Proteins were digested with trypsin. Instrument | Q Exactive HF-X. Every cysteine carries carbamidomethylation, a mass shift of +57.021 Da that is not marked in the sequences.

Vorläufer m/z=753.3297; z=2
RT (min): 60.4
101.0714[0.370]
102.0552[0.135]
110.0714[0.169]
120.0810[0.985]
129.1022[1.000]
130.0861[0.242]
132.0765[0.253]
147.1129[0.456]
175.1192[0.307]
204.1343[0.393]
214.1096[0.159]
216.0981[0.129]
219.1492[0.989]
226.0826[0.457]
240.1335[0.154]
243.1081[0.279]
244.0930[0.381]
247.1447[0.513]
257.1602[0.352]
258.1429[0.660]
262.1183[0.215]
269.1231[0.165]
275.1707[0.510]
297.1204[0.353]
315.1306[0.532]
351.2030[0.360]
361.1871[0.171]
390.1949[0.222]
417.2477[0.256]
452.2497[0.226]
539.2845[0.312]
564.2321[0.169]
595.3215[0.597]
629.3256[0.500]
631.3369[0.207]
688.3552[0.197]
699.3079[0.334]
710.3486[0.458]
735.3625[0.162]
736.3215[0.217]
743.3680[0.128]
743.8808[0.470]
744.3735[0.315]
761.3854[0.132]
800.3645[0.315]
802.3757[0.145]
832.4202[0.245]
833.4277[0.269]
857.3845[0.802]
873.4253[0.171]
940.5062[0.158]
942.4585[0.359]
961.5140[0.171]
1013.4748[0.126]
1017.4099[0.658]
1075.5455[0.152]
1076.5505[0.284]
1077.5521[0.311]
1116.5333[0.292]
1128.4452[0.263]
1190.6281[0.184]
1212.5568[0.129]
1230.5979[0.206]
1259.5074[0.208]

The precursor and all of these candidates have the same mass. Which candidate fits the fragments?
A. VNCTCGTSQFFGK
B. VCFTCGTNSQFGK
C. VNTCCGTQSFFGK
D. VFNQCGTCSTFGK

D fits best. Matched b and y ions per candidate: 3 for A, 3 for B, 3 for C and 12 for D.

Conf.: 99%
Peak assignments:
y1 147.1129
y2 204.1343
y3 351.2030
y4 452.2497
y5 539.2845
y6 699.3079
y7 800.3645
y8 857.3845
y9 1017.4099
y11 1259.5074
b2 247.1447
b3 361.1871
y1-H2O 129.1022
y1-NH3 130.0861
y10-NH3 1128.4452
y10-H2O++ 564.2321
a2 219.1492
immonium Q 101.0714
immonium F 120.0810